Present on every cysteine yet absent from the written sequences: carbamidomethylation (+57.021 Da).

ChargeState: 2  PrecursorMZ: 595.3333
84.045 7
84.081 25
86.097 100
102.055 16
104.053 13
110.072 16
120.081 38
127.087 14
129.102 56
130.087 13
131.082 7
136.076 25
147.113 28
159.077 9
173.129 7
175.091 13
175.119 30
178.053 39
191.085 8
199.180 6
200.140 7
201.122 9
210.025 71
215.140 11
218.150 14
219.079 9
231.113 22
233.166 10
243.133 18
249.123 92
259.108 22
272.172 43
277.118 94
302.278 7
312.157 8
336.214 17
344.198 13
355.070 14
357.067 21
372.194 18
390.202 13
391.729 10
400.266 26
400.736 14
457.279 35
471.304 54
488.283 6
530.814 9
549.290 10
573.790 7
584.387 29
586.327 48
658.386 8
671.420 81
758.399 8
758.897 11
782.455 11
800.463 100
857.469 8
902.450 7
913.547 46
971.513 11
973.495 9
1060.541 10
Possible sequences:
* EFIESLAKPR, probability 99%
Modifications: none | Molecular formula: C54H88N14O16 | Explained intensity: 66% | Bonds covered: 9 of 9
Marked peaks:
800.463 → y7
86.097 → imm. L/I
277.118 → b2
249.123 → a2
671.420 → y6
471.304 → y4
586.327 → p-18^2+
913.547 → y8
272.172 → y2
120.081 → imm. F
457.279 → y8^2+
175.119 → y1
584.387 → y5
400.266 → y3
84.081 → imm. K-17
259.108 → b2-18
243.133 → internal IE
372.194 → b3-18
336.214 → y6^2+
102.055 → a1
400.736 → y7^2+
390.202 → b3
782.455 → y7-18
215.140 → internal IE-28
391.729 → y7-18^2+
201.122 → internal SL
530.814 → y9^2+
200.140 → internal AK
173.129 → internal SL-28
84.045 → imm. E-18

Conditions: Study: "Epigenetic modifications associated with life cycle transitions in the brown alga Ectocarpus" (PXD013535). Sampled organism(s): Ectocarpus siliculosus. The sample: strain: Ec32; material: histones from isolated nuclei; extract: acid-extracted histones, SDS-PAGE gel band, protease digest. The peptides result from digestion with trypsin. Fragmentation was carried out by HCD, with Q Exactive HF-X as the instrument.